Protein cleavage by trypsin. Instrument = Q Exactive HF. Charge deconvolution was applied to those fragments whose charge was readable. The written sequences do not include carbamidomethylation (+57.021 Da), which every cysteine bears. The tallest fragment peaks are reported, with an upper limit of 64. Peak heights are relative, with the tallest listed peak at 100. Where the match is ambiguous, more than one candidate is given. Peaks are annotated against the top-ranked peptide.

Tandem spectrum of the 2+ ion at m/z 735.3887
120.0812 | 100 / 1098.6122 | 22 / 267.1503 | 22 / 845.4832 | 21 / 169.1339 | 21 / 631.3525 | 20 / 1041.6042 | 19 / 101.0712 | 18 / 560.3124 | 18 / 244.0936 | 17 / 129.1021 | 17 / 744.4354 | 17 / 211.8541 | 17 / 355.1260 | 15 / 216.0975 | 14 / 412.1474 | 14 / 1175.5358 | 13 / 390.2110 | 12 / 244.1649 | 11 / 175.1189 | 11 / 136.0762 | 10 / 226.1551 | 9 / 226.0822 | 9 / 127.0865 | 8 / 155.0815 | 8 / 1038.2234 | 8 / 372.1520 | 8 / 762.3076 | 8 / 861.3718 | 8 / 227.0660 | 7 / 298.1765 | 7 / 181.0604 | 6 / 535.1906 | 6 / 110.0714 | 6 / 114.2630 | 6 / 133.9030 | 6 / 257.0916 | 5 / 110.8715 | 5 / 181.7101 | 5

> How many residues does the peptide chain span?
14 amino acid residues.

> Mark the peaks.
y8 845.4832; y6 631.3525; y10 1041.6042; a1 101.0712; y5 560.3124; b2 244.0936; y7 744.4354; b3-NH3 355.1260; a2 216.0975; b4-NH3 412.1474; y3 390.2110; y1 175.1189; b2-H2O 226.0822; internal GP-CO 127.0865; internal GP 155.0815; b3 372.1520; b2-NH3 227.0660; internal PVT 298.1765

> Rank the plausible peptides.
QDQGPVTLAGISQR - 99%

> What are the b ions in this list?
b2 and b3.

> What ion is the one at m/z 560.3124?
At m/z 560.3124: y5, corresponding to the last 5 residues (GISQR), charge 1+.

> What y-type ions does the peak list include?
y1, y3, y5, y6, y7, y8 and y10.

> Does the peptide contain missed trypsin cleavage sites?
The peptide contains none.